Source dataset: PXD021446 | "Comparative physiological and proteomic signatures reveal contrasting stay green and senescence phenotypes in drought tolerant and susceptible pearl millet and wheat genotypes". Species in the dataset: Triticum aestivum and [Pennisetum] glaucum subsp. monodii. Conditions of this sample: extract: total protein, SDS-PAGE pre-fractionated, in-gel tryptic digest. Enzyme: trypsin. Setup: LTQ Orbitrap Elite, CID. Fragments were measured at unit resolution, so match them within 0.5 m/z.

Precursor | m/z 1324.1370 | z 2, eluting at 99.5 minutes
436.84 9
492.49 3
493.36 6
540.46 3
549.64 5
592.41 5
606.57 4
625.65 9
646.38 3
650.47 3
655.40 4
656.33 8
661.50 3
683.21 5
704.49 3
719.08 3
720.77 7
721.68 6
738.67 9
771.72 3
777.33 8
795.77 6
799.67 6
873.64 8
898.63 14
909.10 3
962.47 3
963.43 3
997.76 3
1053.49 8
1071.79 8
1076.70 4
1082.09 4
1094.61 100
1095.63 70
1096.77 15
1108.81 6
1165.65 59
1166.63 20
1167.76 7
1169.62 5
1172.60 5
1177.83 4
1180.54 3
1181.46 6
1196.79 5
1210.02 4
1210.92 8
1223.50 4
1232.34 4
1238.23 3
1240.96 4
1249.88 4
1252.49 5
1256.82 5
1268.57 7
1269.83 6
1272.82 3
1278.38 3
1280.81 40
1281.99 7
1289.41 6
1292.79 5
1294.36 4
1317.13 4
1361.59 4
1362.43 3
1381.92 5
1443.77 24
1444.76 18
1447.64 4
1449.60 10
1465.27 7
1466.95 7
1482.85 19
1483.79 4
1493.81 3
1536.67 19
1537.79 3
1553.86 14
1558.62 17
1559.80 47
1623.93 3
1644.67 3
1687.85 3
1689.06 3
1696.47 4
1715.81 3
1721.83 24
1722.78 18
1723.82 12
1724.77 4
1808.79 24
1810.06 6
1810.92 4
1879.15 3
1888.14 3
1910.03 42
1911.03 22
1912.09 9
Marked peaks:
y9+	1094.61
y9+ isotope	1095.63
y10+	1165.65
y16+	1910.03
y11+	1280.81
y12+	1443.77
y15+	1808.79
y14+	1721.83
y16+ isotope	1911.03
y10+ isotope	1166.63
b14+	1482.85
b15-NH3+	1536.67
y12+ isotope	1444.76
y14+ isotope	1722.78
y13+	1558.62
y7+ or a10+	898.63
b15+	1553.86
b7+	625.65
b8+	738.67
b11-H2O+	1071.79
y11+ isotope	1281.99
y5+	655.40
b14+ isotope	1483.79
b15-NH3+ isotope	1537.79
y22++	1238.23
y4+	492.49
y8+	997.76
Shortlist: {"TAGGPLQITSYDYDAPVNEYGFLR": "99%"}
Modifications: none; Formula: C120H175N29O39; Intensity explained: 59%; Backbone bonds with an ion: 13 of 23; Observed mass: 2646.259 Da